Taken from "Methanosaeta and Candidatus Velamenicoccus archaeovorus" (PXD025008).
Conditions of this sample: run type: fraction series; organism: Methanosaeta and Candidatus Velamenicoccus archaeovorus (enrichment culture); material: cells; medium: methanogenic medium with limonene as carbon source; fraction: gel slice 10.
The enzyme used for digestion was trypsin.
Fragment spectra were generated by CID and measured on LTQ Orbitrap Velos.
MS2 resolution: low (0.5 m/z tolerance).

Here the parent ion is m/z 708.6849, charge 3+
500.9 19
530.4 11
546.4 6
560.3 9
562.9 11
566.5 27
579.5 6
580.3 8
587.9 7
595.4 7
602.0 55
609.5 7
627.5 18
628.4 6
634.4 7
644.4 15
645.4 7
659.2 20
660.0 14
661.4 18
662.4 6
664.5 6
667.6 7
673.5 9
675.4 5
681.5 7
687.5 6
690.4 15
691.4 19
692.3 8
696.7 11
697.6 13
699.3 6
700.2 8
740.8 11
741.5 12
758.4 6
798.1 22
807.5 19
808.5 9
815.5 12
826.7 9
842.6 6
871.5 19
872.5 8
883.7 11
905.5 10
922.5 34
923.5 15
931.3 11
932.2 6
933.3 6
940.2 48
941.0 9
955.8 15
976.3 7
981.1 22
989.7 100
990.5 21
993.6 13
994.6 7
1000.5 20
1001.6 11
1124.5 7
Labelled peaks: [(530.4, "y5"), (644.4, "y6"), (807.5, "y7"), (922.5, "y8"), (993.6, "y9"), (1124.5, "y10"), (562.9, "y10 2+"), (627.5, "y11 2+"), (546.4, "b4"), (661.4, "b5"), (758.4, "b6"), (871.5, "b7"), (1000.5, "b8"), (500.9, "b8 2+"), (566.5, "b9 2+"), (602.0, "b10 2+"), (798.1, "b13 2+"), (826.7, "b14 2+"), (883.7, "b15 2+"), (940.2, "b16 2+"), (989.7, "b17 2+"), (905.5, "y8-NH3"), (645.4, "y6 M+1"), (662.4, "b5 M+1"), (808.5, "y7 M+1"), (872.5, "b7 M+1"), (923.5, "y8 M+1"), (994.6, "y9 M+1"), (1001.6, "b8 M+1")]
Rank 1: REFLDPIEMADYNGNLVK [almost certain]
Elemental formula: C94H146N24O30S | Theoretical neutral mass: 2123.0357 Da | Intensity explained: 62% | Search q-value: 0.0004 | Order taken from the database: R1-L4